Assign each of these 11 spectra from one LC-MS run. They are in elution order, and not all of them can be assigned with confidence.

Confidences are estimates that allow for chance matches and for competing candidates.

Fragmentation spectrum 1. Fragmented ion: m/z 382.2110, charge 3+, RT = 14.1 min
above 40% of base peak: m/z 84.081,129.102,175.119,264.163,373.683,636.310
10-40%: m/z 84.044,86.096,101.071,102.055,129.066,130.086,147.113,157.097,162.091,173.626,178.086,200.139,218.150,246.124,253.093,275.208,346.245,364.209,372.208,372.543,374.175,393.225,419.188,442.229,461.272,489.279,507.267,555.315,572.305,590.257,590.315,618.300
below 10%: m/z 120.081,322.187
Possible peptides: {"[Delta:H(2)C(2)]-SAKEIEDAKK": "85%"}
Precursor mass error: -2.1 ppm
Share of listed intensity explained: 47%
Protein: Mitotic chromosome and X-chromosome-associated protein mix-1 (mix-1, Q09591)
Taxon: Caenorhabditis elegans
Explained peaks: imm. E-H2O at 84.044, imm. K-NH3 at 84.081, imm. L/I at 86.096, imm. E at 102.055, y1-H2O at 129.102, y1-NH3 at 130.086, y1 at 147.113, b3^2+ at 157.097, y3^2+ at 173.626, y2 at 275.208, y3 at 346.245, b4 at 442.229, y4 at 461.272, b5 at 555.315, y5-H2O at 572.305, y5 at 590.315

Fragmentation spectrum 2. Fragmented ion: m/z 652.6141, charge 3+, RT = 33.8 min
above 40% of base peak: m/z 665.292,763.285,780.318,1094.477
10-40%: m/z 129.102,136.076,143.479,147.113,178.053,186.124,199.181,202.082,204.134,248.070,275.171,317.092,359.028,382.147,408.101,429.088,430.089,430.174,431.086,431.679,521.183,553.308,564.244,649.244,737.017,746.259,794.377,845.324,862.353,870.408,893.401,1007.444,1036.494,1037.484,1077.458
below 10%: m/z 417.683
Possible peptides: {"SC[Carbamidomethyl]C[Carbamidomethyl]IQNVSNLDTC[Carbamidomethyl]EAK[Carbamidomethyl]": "60%", "SC[Carbamidomethyl]C[Carbamidomethyl]IQNVSNLDTC[Carbamidomethyl]E[Carbamidomethyl]AK": "10%"}
Explained peaks for the leading candidate: y1-H2O at 186.124, int. SN at 202.082, y1 at 204.134, b2 at 248.070, y2 at 275.171, y6-NH3^2+ at 382.147, b3 at 408.101, b4 at 521.183, y4 at 564.244, b5 at 649.244, y5 at 665.292, b6-NH3 at 746.259, b6 at 763.285, y6 at 780.318, b7-NH3 at 845.324, b7 at 862.353, y7 at 893.401, y8 at 1007.444, y9-NH3 at 1077.458, y9 at 1094.477

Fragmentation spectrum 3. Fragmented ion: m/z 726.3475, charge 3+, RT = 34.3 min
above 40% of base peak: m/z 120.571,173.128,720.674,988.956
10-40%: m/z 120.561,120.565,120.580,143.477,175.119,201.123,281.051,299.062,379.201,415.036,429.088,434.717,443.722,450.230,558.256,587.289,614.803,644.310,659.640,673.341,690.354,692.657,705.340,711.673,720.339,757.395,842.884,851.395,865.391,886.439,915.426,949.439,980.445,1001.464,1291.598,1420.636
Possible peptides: {"TVFQSRDDINDEIH[Carbamidomethyl]TSSR": "75%"}
Explained peaks: a2 at 173.128, y1 at 175.119, b2 at 201.123, y6^2+ at 379.201, y7-H2O^2+ at 434.717, y7^2+ at 443.722, y4 at 450.230, y9^2+ at 558.256, y10^2+ at 614.803, y5 at 644.310, y16^3+ at 659.640, parent-H2O^3+ at 720.339, parent-NH3^3+ at 720.674, y6 at 757.395, y14-NH3^2+ at 842.884, y14^2+ at 851.395, y7 at 886.439, y15^2+ at 915.426, b8 at 949.439, y16-NH3^2+ at 980.445, y16^2+ at 988.956, y8 at 1001.464, b11 at 1291.598, b12 at 1420.636

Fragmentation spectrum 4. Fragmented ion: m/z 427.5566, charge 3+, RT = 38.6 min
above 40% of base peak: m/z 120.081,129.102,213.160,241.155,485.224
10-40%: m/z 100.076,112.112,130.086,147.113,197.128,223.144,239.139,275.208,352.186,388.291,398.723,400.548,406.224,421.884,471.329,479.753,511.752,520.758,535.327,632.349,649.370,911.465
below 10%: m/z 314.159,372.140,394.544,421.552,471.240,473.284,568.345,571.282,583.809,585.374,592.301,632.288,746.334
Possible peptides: {"[Delta:H(2)C(2)]-ITEDFNM[Oxidation]LKK": "90%"}
Precursor mass error: -0.2 ppm
Share of listed intensity explained: 84%
Protein: Mitotic chromosome and X-chromosome-associated protein mix-1 (mix-1, Q09591)
Taxon: Caenorhabditis elegans
Explained peaks: a1 at 112.112, imm. F at 120.081, y1-H2O at 129.102, y1-NH3 at 130.086, y1 at 147.113, a2 at 213.160, b2-H2O at 223.144, b2 at 241.155, y2 at 275.208, b3-H2O at 352.186, y3 at 388.291, y6^2+ at 398.723, parent-CH4SO^3+ at 406.224, parent-H2O^3+ at 421.552, parent-NH3^3+ at 421.884, y4-CH4SO at 471.329, b4 at 485.224, y8-H2O^2+ at 511.752, y8^2+ at 520.758, y4 at 535.327, y9^2+ at 571.282, y5-CH4SO at 585.374, b5 at 632.288, y5-NH3 at 632.349, y5 at 649.370, b6 at 746.334, y7 at 911.465

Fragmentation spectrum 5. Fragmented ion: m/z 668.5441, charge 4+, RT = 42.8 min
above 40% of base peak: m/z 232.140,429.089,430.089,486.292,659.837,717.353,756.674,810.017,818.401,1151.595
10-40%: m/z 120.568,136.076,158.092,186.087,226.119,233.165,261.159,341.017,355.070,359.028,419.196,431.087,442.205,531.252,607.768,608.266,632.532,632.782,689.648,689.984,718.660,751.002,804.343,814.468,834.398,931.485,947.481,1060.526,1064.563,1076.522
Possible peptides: {"GSVC[Carbamidomethyl]NSSNSFHSLNYYGIH[Oxidation]SPDGR": "15%", "GSVC[Carbamidomethyl]NSSNSFH[Oxidation]SLNYYGIHSPDGR": "15%"}
Explained peaks for the leading candidate: imm. Y at 136.076, y1-NH3 at 158.092, b3-H2O at 226.119, y2 at 232.140, y8-NH3^2+ at 419.196, y5 at 531.252, y21^4+ at 607.768, y22^4+ at 632.532, y22^4+ 13C at 632.782, y18^3+ at 689.648, y18^3+ 13C at 689.984, y19^3+ at 718.660, y20^3+ at 756.674, y21^3+ at 810.017

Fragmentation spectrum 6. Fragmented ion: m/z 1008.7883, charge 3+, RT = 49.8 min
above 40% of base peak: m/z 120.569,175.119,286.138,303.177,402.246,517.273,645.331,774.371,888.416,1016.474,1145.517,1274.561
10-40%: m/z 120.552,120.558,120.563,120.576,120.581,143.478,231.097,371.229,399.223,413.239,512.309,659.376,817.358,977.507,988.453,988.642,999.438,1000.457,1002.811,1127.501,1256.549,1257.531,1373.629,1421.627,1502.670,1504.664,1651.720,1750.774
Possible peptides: {"VADILFNEQM[Oxidation]DETEVEEQNEQDVQR": "75%"}
Explained peaks: y1 at 175.119, int. ET at 231.097, b3 at 286.138, y2 at 303.177, a4 at 371.229, b4 at 399.223, y3 at 402.246, int. ADIL at 413.239, b5 at 512.309, y4 at 517.273, y5 at 645.331, b6 at 659.376, y6 at 774.371, y7 at 888.416, y8 at 1016.474, y9-H2O at 1127.501, y9 at 1145.517, y10-H2O at 1256.549, y10-NH3 at 1257.531, y10 at 1274.561, y11 at 1373.629, b12 at 1421.627, y12 at 1502.670, b13-H2O at 1504.664, b14 at 1651.720, b15 at 1750.774

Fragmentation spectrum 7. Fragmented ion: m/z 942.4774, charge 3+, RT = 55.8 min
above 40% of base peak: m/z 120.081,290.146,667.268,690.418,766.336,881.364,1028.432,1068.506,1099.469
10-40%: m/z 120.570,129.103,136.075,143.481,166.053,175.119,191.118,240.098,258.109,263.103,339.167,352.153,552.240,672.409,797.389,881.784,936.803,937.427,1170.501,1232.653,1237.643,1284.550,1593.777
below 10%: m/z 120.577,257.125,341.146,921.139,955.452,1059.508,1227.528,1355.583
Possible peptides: {"KTIFTVPQDTTPGATSNDLHHLVSVM[Oxidation]": "60%"}
Explained peaks: imm. F at 120.081, y1 at 166.053, int. PQD at 341.146, y3 at 352.153, b6-H2O at 672.409, b6 at 690.418, y15^2+ at 797.389, parent-CH4SO^3+ at 921.139, parent-NH3^3+ at 936.803, y20-H2O^2+ at 1059.508, y20^2+ at 1068.506, b11 at 1232.653, b23^2+ at 1237.643, y15 at 1593.777

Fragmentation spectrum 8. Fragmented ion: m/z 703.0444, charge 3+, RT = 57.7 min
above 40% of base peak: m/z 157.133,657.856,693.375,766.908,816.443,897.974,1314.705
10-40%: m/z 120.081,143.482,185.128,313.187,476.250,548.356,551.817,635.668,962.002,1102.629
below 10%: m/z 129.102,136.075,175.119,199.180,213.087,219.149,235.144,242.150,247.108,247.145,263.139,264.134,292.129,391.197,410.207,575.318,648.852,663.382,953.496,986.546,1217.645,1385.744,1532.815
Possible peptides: {"AIQYVFAPDVMEKDVLLR": "75%"}
Explained peaks: imm. F at 120.081, imm. Y at 136.075, a2 at 157.133, y1 at 175.119, b2 at 185.128, int. PD at 213.087, int. VF-CO at 219.149, int. YV-CO at 235.144, int. IQ at 242.150, int. VF at 247.145, int. YV at 263.139, int. QY-CO at 264.134, int. QY at 292.129, b3 at 313.187, int. QYV at 391.197, int. YVF at 410.207, b4 at 476.250, y9^2+ at 551.817, b5 at 575.318, y11-H2O^2+ at 648.852, y11^2+ at 657.856, y12^2+ at 693.375, y13^2+ at 766.908, y14^2+ at 816.443, y15^2+ at 897.974, y16-NH3^2+ at 953.496, y16^2+ at 962.002, y9 at 1102.629, y10 at 1217.645, y11 at 1314.705, y12 at 1385.744, y13 at 1532.815

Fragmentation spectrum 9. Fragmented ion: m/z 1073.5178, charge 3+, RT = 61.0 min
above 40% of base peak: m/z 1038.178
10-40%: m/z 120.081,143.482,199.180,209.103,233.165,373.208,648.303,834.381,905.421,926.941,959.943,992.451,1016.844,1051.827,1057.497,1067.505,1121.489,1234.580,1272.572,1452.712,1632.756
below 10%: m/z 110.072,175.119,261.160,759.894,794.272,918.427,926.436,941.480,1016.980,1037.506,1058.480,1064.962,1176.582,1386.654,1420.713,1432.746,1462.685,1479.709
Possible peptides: {"IIDDLENKTMADNAVLDIIESAWM[Oxidation]QPEK": "40%"}
Explained peaks: a2 at 199.180, y3 at 373.208, y5 at 648.303, y6 at 834.381, y7 at 905.421, y8 at 992.451, y9-CH4SO at 1057.497, y9 at 1121.489, y10 at 1234.580, y12 at 1462.685

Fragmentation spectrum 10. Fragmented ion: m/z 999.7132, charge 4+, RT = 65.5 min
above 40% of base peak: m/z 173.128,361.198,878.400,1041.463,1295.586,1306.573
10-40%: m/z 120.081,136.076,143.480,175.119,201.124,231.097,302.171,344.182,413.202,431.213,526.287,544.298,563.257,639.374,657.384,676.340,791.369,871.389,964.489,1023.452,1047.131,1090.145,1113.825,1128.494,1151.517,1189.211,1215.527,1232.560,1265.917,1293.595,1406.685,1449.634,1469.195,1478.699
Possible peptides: {"SITEIIAEADNNIPSEQIDKDIDSFSSYSDISDWR, carrying a sodium ion in place of a proton (+21.982 Da) at an undetermined site": "90%"}
Protein: Condensin complex subunit 1 (dpy-28, Q9U2M1)
Taxon: Caenorhabditis elegans
Explained peaks: imm. F at 120.081, imm. Y at 136.076, a2 at 173.128, y1 at 175.119, b2 at 201.124, int. TE at 231.097, b3 at 302.171, int. ITE at 344.182, y2 at 361.198, b4-H2O at 413.202, b4 at 431.213, b5-H2O at 526.287, b5 at 544.298, y4 at 563.257, b6-H2O at 639.374, b6 at 657.384, y5 at 676.340, y6 at 791.369, y7 at 878.400, y26^3+ at 1023.452, y8 at 1041.463, y27^3+ at 1047.131, y28^3+ at 1090.145, y29^3+ at 1113.825, y9 at 1128.494, y30^3+ at 1151.517, y31^3+ at 1189.211, y10 at 1215.527, y33^3+ at 1265.917, b12 at 1293.595, y22^2+ at 1295.586, b13 at 1406.685, y12 at 1449.634, b27-H2O^2+ at 1469.195

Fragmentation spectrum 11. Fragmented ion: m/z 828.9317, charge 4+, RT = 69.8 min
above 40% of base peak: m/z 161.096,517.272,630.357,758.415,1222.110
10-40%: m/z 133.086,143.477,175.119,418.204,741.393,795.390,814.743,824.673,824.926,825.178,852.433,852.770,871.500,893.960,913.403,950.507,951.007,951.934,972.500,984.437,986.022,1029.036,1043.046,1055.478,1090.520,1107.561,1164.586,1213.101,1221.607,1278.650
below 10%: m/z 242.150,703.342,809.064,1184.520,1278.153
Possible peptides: {"M[Dioxidation]GETVRPSSIVSFLLHIANENNLQIVQDR": "25%"}
Explained peaks: y1 at 175.119, int. LQ at 242.150, y3 at 418.204, y4 at 517.272, y5 at 630.357, b13-H2O^2+ at 703.342, y6-NH3 at 741.393, y6 at 758.415, b22^3+ at 814.743, parent-NH3^4+ at 824.673, parent-NH3^4+ 13C at 824.926, parent-NH3^4+ 13C2 at 825.178, b23^3+ at 852.433, b23^3+ 13C at 852.770, y7 at 871.500, b16^2+ at 893.960, b17^2+ at 950.507, b17^2+ 13C at 951.007, b18^2+ at 986.022, b19^2+ at 1043.046, b10 at 1090.520, b20^2+ at 1107.561, b21^2+ at 1164.586, b22-NH3^2+ at 1213.101, b22^2+ at 1221.607, b22^2+ 13C at 1222.110, b23^2+ at 1278.153, b23^2+ 13C at 1278.650

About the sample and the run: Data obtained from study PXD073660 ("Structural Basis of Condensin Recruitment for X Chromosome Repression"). Species sampled: Caenorhabditis elegans. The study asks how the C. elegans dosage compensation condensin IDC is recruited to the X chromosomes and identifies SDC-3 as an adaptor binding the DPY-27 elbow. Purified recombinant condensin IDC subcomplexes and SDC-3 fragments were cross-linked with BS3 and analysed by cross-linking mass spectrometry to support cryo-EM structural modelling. Conditions of this sample: treatment: BS3 cross-linking; dose: 0.5 mM BS3; extract: in-gel trypsin digest of cross-linked bands. Digestion: trypsin. Run on Orbitrap Ascend.